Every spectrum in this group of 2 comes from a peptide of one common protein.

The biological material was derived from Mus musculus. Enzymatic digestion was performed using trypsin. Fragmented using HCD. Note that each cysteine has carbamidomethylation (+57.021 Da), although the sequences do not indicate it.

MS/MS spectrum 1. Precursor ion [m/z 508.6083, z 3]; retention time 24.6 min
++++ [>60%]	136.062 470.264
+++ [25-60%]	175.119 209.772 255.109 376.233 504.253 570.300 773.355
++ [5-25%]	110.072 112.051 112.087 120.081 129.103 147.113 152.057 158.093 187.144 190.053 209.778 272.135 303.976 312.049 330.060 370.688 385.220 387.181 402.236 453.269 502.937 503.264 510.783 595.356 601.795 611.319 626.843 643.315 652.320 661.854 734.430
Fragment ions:
175.12	y1
504.25	y4
773.36	y7
387.18	y7++
570.30	y10++
626.84	y11++
470.26	y12+++
272.14	b2
385.22	b3
595.36	b5
376.23	b6++
453.27	b8++
510.78	b9++
611.32	b11++
158.09	y1-NH3
255.11	b2-NH3
734.43	b6-NH3
112.09	immonium R-NH3
First choice: DRLPLRPGDSNQR
Estimated probability: 0.99
Close rivals: none close

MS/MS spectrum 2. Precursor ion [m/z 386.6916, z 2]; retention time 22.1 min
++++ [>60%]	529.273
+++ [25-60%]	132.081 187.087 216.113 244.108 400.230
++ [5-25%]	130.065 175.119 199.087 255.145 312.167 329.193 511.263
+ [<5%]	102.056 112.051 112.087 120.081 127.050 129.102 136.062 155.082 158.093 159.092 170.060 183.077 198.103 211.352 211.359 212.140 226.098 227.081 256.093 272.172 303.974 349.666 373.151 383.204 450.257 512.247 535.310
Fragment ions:
175.12	y1
272.17	y2
329.19	y3
400.23	y4
529.27	y5
244.11	b2
373.15	b3
158.09	y1-NH3
255.15	y2-NH3
312.17	y3-NH3
383.20	y4-NH3
511.26	y5-H2O
512.25	y5-NH3
349.67	y6-NH3++
226.10	b2-H2O
216.11	a2
155.08	internal GP
102.06	immonium E
112.09	immonium R-NH3
159.09	immonium W
First choice: GWEAGPR
Estimated probability: 0.99
Close rivals: none close

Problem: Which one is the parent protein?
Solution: non-specific serine/threonine protein kinase (Lmtk3, A0A3B2WCD2).

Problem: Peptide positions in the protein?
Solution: GWEAGPR (1022-1028), DRLPLRPGDSNQR (1266-1278).

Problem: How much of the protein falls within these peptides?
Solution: 1% of the protein: 20 of 1446 residues.